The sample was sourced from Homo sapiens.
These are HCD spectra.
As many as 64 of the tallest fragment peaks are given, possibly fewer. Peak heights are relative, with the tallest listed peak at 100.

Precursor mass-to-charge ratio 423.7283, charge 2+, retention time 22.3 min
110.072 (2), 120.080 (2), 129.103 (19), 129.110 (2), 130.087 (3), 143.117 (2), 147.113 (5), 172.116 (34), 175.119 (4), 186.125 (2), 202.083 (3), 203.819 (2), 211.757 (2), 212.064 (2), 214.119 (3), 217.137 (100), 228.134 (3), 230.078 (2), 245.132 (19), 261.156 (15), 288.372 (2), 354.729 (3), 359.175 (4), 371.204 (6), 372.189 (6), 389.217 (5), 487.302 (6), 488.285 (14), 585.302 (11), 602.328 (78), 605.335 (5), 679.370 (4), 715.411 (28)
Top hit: MLNVQNK (high, 99%)
Modifications: none
Formula: C35H63N11O11S
Backbone bonds with an ion: 6 of 6
Neutral mass: 845.442 Da
Order not fixed by the main ion series: none
Fragment matches:
110.072 2 ?
120.080 2 ?
129.103 19 y1-H2O
129.110 2 ?
130.087 3 y1-NH3
143.117 2 ?
147.113 5 y1
172.116 34 ?
175.119 4 ?
186.125 2 NV-CO internal
202.083 3 ?
203.819 2 ?
211.757 2 ?
212.064 2 ?
214.119 3 NV internal
217.137 100 a2
228.134 3 LN internal
230.078 2 ?
245.132 19 b2
261.156 15 y2
288.372 2 ?
354.729 3 ?
359.175 4 b3
371.204 6 y3-H2O
372.189 6 y3-NH3
389.217 5 y3
487.302 6 ?
488.285 14 y4
585.302 11 y5-NH3
602.328 78 y5
605.335 5 ?
679.370 4 ?
715.411 28 y6